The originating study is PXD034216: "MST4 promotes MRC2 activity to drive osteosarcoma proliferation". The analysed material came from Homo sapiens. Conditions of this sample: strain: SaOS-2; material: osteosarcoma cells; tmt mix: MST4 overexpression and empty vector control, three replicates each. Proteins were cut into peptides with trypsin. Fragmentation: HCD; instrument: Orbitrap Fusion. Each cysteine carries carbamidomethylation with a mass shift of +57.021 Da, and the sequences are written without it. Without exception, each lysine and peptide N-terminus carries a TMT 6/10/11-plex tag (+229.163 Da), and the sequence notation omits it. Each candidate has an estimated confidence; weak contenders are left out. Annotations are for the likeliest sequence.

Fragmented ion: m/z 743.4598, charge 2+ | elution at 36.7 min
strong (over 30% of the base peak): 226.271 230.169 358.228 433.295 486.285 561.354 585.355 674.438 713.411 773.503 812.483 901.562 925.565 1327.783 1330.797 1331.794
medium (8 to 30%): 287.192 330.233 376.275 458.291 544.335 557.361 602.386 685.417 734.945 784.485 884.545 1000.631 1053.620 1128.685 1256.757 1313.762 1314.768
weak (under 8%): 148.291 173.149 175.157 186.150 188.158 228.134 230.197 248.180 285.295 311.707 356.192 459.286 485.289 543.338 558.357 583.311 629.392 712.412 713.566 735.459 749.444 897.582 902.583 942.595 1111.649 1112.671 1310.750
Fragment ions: y1 376.28, y2 433.30, y3 561.35, y4 674.44, y5 773.50, y6 901.56, y7 1000.63, y8 1128.69, b1 287.19, b2 358.23, b3 486.29, b4 585.36, b5 713.41, b6 812.48, b7 925.57, b8 1053.62, y6-NH3 884.55, a2 330.23, a3 458.29, a4 557.36, a5 685.42, a6 784.49, parent-NH3++ 734.95, int. QV 228.13, int. QVQ 356.19, intact tag 230.17
Interpretation: GAQVQVLQGK
Certainty: firm, 99%
PTMs: only the fixed ones | Elemental formula: C60[13C]8H118N16[15N]2O18 | Calculated mass: 1484.9081 Da | Bond coverage: 9 of 9 | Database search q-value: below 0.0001 | Protein match: Supervillin (SVIL, O95425) | Protein positions: 1841-1850 | Organism: Homo sapiens | Measured neutral mass: 1484.905 Da | Order not shown by the fragments: none